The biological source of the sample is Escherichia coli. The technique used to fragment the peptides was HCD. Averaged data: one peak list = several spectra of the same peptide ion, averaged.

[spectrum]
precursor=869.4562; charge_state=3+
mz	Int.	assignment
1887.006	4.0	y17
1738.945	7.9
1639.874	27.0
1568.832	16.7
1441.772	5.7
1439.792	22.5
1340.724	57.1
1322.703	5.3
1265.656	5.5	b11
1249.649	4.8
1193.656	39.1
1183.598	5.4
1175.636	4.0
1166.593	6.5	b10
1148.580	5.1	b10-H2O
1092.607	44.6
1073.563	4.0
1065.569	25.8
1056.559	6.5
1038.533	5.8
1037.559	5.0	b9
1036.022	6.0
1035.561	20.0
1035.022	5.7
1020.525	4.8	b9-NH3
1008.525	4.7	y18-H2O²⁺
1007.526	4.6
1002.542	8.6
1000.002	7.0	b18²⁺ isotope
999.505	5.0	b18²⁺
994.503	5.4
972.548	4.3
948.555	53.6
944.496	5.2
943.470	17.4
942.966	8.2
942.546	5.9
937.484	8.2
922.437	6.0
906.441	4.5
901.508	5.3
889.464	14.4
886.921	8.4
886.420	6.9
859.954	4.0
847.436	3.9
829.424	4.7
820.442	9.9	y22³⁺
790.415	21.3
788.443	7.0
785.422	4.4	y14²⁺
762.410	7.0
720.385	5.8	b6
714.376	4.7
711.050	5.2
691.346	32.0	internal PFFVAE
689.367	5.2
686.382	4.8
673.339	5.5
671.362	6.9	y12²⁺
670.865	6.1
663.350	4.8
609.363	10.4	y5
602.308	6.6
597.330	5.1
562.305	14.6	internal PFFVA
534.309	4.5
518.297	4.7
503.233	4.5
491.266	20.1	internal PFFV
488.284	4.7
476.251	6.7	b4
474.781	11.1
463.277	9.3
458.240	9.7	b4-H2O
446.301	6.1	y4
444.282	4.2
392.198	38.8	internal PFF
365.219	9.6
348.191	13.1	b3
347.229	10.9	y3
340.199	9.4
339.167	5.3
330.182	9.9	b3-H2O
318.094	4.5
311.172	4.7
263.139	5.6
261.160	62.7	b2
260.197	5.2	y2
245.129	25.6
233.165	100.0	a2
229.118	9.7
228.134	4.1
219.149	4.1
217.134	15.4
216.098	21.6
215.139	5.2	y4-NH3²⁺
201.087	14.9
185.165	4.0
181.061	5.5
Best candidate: FLSQPFFVAEVFTGSPGK(cm)YVSLK, 0.99
Formula: C126H184N26O34
Share of listed intensity explained: 35%
From protein: ATP synthase subunit beta (atpD, P0ABB4)
Order taken from the database: P5-F6, F7-A9, F12-K18, L22-K23